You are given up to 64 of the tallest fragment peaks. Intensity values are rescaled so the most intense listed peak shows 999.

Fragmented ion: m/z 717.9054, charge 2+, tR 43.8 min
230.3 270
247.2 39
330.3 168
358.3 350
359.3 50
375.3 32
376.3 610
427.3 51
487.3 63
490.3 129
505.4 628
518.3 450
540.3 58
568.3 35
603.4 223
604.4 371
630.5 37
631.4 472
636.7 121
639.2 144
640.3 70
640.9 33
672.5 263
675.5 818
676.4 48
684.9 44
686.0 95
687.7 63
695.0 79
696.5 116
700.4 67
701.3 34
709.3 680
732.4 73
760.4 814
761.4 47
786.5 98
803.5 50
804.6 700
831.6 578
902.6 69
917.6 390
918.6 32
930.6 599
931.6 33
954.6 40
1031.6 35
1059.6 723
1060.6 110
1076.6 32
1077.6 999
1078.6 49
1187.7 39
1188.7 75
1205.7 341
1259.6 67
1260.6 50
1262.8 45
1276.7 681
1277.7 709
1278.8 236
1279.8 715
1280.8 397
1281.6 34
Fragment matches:
1077.6: y7
675.5: y4
760.4: b4
1059.6: b7
804.6: y5
709.3: precursor-H2O^2
505.4: y2
376.3: y1
930.6: b6
831.6: b5
631.4: b3
518.3: b2
917.6: y6
604.4: y3
358.3: b1
603.4: a3
330.3: a1
490.3: a2
786.5: y5-H2O
732.4: a4
902.6: a6
487.3: y2-H2O
803.5: a5
1078.6: y7+i
676.4: y4+i
761.4: b4+i
1031.6: a7
931.6: b6+i
918.6: y6+i
Top candidate: [+229.1629]-QC[+57.0215]IEAVEK[+229.1629] - 0.99
Modified residues: a TMT 6/10/11-plex tag on the N-terminus, carbamidomethylation on C2 and a TMT 6/10/11-plex tag on K8
Formula: C56[13C]8H109N13[15N]2O19S
Calculated monoisotopic mass: 1433.7954 Da
Precursor mass error: +0.6 ppm
Explained intensity: 66%
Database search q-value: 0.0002
From protein: Rho GTPase-activating protein 15 (ARHGAP15, Q53QZ3)
Position in protein: 300-307
Species: Homo sapiens

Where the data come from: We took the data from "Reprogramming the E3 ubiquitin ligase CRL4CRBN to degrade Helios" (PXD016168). Sample origin: Homo sapiens. Experimental condition: run type: fraction series; strain: Jurkat; material: cells; health: T-cell acute lymphoblastic leukemia cell line; time: 4 hours; tmt channels: vehicle (DMSO) x3, ALV1 1 µM, ALV2 1 µM; fraction: 15. Proteins were subjected to digestion with trypsin. Data were collected with CID fragmentation on Orbitrap Fusion Lumos. Low-resolution MS/MS; allow 0.5 m/z on fragment masses.